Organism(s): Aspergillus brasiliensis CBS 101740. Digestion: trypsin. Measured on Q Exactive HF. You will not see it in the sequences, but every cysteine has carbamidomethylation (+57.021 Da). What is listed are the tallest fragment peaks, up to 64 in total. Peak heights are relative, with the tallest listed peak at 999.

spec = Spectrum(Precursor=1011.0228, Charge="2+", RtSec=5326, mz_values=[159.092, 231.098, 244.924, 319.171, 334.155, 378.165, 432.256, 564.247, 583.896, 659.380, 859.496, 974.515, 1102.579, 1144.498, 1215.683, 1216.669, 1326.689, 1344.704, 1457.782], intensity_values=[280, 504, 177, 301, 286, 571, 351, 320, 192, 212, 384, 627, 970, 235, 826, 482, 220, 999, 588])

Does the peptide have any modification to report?
No, there is none to report.

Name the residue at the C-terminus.
R (arginine).

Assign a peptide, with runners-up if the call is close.
TEFWLELQDTVNILSGR
Estimated probability: 99%

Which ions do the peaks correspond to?
* 159.09 = Imm-W
* 231.10 = b2
* 319.17 = y3
* 334.16 = FW internal
* 378.17 = b3
* 432.26 = y4
* 564.25 = b4
* 659.38 = y6
* 859.50 = y8
* 974.52 = y9
* 1102.58 = y10
* 1215.68 = y11
* 1326.69 = y12-18
* 1344.70 = y12
* 1457.78 = y13